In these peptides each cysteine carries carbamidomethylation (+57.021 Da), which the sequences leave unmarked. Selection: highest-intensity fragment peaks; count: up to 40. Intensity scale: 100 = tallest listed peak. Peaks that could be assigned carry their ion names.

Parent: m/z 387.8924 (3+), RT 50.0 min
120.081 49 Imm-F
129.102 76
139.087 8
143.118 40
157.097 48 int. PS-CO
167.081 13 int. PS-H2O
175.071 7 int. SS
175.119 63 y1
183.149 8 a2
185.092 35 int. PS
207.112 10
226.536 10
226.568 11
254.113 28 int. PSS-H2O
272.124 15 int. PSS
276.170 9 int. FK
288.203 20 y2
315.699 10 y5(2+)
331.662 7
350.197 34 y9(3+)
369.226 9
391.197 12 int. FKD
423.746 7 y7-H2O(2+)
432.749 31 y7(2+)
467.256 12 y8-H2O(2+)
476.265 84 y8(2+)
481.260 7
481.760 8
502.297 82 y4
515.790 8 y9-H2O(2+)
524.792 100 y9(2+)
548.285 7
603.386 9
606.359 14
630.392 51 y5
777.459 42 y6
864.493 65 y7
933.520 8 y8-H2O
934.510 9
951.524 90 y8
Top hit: IPSSFKDVIR
Confidence: 0.99
Theoretical neutral mass: 1160.6554 Da
Mass error: +0.0 ppm
Intensity explained: 80%
Protein match: Peptide ABC transporter substrate-binding protein (CBS1_06675, A0ABX5QSF3)
Precursor neutral mass: 1160.655 Da
Cleavage: one end was not made by the enzyme
Order not shown by the fragments: D7-V8

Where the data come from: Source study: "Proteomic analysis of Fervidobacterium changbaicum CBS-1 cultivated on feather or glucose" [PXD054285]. Organism(s): Fervidobacterium changbaicum. Conditions of this sample: strain: CBS-1; genome: CP026721. Proteolytic enzyme: trypsin. Acquired on Orbitrap Exploris 480.